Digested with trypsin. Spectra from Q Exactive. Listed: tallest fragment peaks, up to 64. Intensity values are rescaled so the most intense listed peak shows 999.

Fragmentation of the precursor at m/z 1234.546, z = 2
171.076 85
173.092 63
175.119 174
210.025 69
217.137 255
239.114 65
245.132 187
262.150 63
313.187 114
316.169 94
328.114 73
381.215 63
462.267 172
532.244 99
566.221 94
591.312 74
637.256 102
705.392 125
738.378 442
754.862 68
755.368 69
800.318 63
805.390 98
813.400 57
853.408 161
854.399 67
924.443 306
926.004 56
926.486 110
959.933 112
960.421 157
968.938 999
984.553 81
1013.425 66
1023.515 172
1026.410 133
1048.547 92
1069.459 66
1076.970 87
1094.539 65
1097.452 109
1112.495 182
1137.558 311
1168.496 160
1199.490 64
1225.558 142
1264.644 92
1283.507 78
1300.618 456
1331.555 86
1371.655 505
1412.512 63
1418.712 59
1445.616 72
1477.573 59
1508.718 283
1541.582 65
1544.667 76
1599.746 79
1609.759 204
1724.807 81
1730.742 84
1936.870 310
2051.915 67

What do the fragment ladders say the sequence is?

The uncharged mass of the precursor at m/z 1234.546 (2+) is 2467.077 Da.

The y ions, taken from the C-terminus, build up from water plus a proton (19.018):
y1 175.119: +156.101 = R
y2 262.150: +87.031 = S
y4 462.267: +200.117 = a gap, perhaps L/I + S, or T + V
y5 591.312: +129.045 = E
y6 738.378: +147.066 = F
y7 853.408: +115.030 = D
y8 924.443: +71.035 = A
y9 1023.515: +99.072 = V
y10 1137.558: +114.043 = N
y11 1300.618: +163.060 = Y
y12 1371.655: +71.037 = A
y13 1508.718: +137.063 = H
y14 1609.759: +101.041 = T
y ion 1936.870: +327.111 = a stretch that the mass alone does not identify
y ion 2051.915: +115.045 = D
MH+ - last y ion: 416.17 = a stretch that the mass alone does not identify

b ladder from the N-terminus, baseline proton = 1.007:
b2 245.132: +244.125 = a gap, perhaps F + P, or L/I + M
b3 316.169: +71.037 = A
b5 532.244: +216.075 = a gap, perhaps D + T, or E + S
b ion 1097.452: +565.208 = a stretch that the mass alone does not identify
b ion 1168.496: +71.044 = A
b ion 1331.555: +163.059 = Y
b ion 1445.616: +114.061 = N
b ion 1544.667: +99.051 = V
b ion 1730.742: +186.075 = a gap, perhaps W, or A + D, or E + G

Between the cleavages of b 316.169 and y 2051.915, by the precursor mass: 101.01 = T

What the steps support is (244.125 Da)ATD(327.111 Da)THAYNVADFE(200.117 Da)SR; they leave the rest open.

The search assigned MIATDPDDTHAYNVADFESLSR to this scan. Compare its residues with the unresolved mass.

244.125: MI, 244.125 by calculation
327.111: PDD, 327.107 by calculation
200.117: SL, 200.116 by calculation
Calculated mass 2467.096 Da; observed 2467.077 Da.

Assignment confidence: probable, 90%
Marked peaks:
  175.119 y1+
  262.150 y2+
  462.267 y4+
  591.312 y5+
  738.378 y6+
  853.408 y7+
  924.443 y8+
  1023.515 y9+
  1137.558 y10+
  1300.618 y11+
  1371.655 y12+
  1508.718 y13+
  754.862 y13++
  1609.759 y14+
  805.390 y14++
  1724.807 y15+
  1936.870 y17+
  968.938 y17++
  2051.915 y18+
  1076.970 y19++
  1112.495 y20++
  245.132 b2+
  316.169 b3+
  532.244 b5+
  1097.452 b10+
  1168.496 b11+
  1331.555 b12+
  1445.616 b13+
  1544.667 b14+
  1730.742 b16+
  959.933 y17-H2O++
  960.421 y17-NH3++
  217.137 a2+
  1069.459 a10+
  1225.558 p-H2O++
  173.092 int AT
  239.114 int TH
  328.114 int DPD
  566.221 int PDDTH
  637.256 int PDDTHA
  755.368 y13++ M+1